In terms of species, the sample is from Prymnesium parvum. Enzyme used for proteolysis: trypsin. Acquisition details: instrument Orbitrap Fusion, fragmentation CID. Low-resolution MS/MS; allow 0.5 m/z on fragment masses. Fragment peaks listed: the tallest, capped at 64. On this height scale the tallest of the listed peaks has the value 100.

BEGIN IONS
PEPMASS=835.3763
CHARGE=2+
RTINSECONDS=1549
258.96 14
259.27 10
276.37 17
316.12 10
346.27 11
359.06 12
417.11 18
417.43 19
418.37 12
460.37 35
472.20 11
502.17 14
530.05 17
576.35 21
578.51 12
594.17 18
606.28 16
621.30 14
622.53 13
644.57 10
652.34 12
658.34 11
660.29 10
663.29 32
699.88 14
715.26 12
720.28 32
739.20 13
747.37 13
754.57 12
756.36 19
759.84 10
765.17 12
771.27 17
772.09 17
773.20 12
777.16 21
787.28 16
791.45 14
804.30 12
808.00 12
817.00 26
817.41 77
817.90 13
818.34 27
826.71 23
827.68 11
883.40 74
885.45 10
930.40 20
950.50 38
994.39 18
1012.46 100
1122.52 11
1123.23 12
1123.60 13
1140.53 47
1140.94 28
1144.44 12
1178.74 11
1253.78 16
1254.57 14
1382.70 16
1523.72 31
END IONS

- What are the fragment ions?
  276.37 (y2), 606.28 (y5), 720.28 (y6), 883.40 (y7), 1012.46 (y8), 1140.53 (y9), 1253.78 (y10), 1382.70 (y11), 756.36 (y12^2), 417.43 (b4), 530.05 (b5), 658.34 (b6), 787.28 (b7), 950.50 (b8), 1178.74 (b10), 1523.72 (b13), 994.39 (y8-18), 1122.52 (y9-18), 1123.60 (y9-17), 502.17 (a5), 826.71 (precursor-18^2)

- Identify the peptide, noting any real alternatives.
  SAEEIKEYNNSEEK
Certainty: 99%

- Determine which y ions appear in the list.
  y2, y5, y6, y7, y8, y9, y10, y11 and y12.

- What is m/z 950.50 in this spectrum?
  At m/z 950.50 the ion is b8, which denotes the first 8 residues (SAEEIKEY), charge 1+.

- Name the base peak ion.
  The identity of the m/z 1012.46 peak is y8: the last 8 residues (EYNNSEEK), charge 1+.